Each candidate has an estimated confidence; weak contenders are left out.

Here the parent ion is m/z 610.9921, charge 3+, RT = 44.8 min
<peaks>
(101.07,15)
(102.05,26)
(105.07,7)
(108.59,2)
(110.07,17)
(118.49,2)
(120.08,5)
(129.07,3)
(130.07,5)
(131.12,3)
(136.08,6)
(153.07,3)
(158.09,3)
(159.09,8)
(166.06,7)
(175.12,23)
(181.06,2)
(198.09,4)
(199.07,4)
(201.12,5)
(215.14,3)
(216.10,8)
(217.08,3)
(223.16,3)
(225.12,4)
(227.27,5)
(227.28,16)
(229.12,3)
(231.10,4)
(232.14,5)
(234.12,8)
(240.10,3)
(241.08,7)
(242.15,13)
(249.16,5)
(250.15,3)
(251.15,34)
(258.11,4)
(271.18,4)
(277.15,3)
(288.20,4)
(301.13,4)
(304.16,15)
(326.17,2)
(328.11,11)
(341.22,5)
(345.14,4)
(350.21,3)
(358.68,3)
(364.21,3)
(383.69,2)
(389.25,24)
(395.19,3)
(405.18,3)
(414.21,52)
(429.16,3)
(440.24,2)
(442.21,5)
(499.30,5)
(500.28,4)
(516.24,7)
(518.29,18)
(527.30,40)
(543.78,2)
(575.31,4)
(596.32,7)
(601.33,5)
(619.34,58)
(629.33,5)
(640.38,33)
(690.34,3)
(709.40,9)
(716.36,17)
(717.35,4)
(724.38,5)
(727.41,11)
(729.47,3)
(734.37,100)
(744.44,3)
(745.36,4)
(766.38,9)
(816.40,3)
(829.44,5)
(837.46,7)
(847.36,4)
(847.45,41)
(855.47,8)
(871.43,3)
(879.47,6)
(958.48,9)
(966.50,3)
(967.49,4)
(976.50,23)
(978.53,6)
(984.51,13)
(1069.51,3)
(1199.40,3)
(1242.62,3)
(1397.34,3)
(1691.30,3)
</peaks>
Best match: LHYLLSQELDTETIR - 99%
Modifications: none
Formula: C81H131N21O27
Calculated mass: 1829.9523 Da
Mass error: +1.2 ppm
Share of listed intensity explained: 73%
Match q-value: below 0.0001
Precursor neutral mass: 1829.954 Da
Assigned peaks: 175.12 is y1; 288.20 is y2; 389.25 is y3; 518.29 is y4; 619.34 is y5; 734.37 is y6; 847.45 is y7; 976.50 is y8; 251.15 is b2; 414.21 is b3; 527.30 is b4; 640.38 is b5; 727.41 is b6; 364.21 is b6^2; 855.47 is b7; 984.51 is b8; 158.09 is y1-NH3; 271.18 is y2-NH3; 500.28 is y4-H2O; 601.33 is y5-H2O; 716.36 is y6-H2O; 717.35 is y6-NH3; 358.68 is y6-H2O^2; 829.44 is y7-H2O; 958.48 is y8-H2O; 543.78 is y9-H2O^2; 709.40 is b6-H2O; 837.46 is b7-H2O; 966.50 is b8-H2O; 967.49 is b8-NH3; 223.16 is a2; 499.30 is a4; 198.09 is int(SQ-H2O); 199.07 is int(DT-H2O); 201.12 is int(LS); 215.14 is int(TI); 216.10 is int(SQ); 217.08 is int(DT); 229.12 is int(LD); 231.10 is int(TE); 240.10 is int(QE-H2O); 249.16 is int(YL-CO); 258.11 is int(QE); 277.15 is int(YL); 301.13 is int(HY); 345.14 is int(SQE); 101.07 is imm. Q; 102.05 is imm. E; 110.07 is imm. H; 136.08 is imm. Y

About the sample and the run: Digestion: trypsin. Spectra were acquired by HCD fragmentation.